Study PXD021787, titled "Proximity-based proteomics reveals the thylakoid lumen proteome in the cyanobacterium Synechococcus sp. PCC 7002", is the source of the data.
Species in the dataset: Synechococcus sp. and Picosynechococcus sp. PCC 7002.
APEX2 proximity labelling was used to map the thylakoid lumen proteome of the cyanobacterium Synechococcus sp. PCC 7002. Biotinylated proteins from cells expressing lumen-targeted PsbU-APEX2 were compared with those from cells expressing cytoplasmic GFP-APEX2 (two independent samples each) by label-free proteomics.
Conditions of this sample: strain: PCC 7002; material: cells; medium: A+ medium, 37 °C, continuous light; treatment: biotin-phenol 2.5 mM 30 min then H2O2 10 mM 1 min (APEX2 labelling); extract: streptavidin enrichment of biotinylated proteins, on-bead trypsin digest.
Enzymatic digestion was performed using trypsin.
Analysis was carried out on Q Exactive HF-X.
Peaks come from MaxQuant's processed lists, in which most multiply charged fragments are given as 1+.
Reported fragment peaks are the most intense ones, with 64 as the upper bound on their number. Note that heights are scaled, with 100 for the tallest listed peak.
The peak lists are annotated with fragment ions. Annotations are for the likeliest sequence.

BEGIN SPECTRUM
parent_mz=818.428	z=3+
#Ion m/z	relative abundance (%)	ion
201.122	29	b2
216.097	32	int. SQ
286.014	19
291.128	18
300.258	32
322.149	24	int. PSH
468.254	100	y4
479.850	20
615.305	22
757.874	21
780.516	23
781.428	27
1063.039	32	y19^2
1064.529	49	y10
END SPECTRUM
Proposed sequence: LSQSLFVTLREDPADAEIPSHK, tentative, 60%
Observed mass: 2452.262 Da